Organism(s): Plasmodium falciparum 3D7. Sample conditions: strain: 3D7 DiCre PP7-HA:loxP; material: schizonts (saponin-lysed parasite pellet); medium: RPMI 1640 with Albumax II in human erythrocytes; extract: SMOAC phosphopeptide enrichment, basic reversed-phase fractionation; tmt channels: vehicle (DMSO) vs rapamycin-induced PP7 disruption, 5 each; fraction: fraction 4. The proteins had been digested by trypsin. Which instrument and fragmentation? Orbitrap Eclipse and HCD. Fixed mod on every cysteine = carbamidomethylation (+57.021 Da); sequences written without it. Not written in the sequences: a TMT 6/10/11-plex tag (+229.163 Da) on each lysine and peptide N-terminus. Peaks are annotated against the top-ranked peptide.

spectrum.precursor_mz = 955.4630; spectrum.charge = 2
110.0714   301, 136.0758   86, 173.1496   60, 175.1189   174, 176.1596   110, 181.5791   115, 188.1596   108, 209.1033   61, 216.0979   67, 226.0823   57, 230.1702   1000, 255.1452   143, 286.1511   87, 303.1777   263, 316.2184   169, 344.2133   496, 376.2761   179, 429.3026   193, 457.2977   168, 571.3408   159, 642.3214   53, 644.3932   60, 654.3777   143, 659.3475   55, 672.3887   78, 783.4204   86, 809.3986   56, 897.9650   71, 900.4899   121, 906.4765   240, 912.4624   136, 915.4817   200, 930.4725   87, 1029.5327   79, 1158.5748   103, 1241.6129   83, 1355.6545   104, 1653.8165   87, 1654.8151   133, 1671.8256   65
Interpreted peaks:
175.1189 → y1
303.1777 → y2
659.3475 → y5
900.4899 → y7
1029.5327 → y8
1158.5748 → y9
344.2133 → b1
457.2977 → b2
571.3408 → b3
286.1511 → y2-NH3
642.3214 → y5-NH3
1241.6129 → y10-H3PO4
1355.6545 → y11-H3PO4
654.3777 → b4-H3PO4
783.4204 → b5-H3PO4
912.4624 → b6-H3PO4
316.2184 → a1
429.3026 → a2
906.4765 → precursor-H3PO4^2+
230.1702 → intact tag
Sequence: NINT[Phospho]EELQNLEQR
Match confidence: 99%
Chemical formula: C73[13C]4H130N22[15N]O31P; Theoretical neutral mass: 1908.9145 Da; Precursor error: -1.6 ppm; Explained intensity: 65%; Bond coverage: 9 of 12; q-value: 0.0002; Protein's organism: Plasmodium falciparum; Precursor neutral mass: 1908.911 Da